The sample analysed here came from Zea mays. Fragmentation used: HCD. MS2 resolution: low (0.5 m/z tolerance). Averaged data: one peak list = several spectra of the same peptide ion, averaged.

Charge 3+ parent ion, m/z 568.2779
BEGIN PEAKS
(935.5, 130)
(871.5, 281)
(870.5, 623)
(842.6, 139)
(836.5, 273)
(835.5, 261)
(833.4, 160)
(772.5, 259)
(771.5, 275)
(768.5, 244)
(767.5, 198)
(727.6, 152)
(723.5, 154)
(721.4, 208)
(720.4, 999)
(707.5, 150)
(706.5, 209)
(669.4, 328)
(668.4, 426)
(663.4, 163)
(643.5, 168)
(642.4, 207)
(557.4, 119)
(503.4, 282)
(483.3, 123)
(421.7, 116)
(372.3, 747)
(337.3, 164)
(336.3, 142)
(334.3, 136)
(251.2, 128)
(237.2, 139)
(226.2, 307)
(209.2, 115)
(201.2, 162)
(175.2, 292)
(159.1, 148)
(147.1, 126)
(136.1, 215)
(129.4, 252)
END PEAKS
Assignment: FWIHGTGALGC(cam)MPQK (firm, 99%)
Theoretical neutral mass: 1701.8120 Da
Matched intensity: 41%
Cleavages seen: 7 of 14
Peak labels: y1 147.1, W immonium 159.1, b2 334.3, y3 372.3, b9-H2O++ 483.3, y4 503.4, y5 663.4, y6 720.4, y6 isotope 721.4, y7 833.4, b8 870.5, b8 isotope 871.5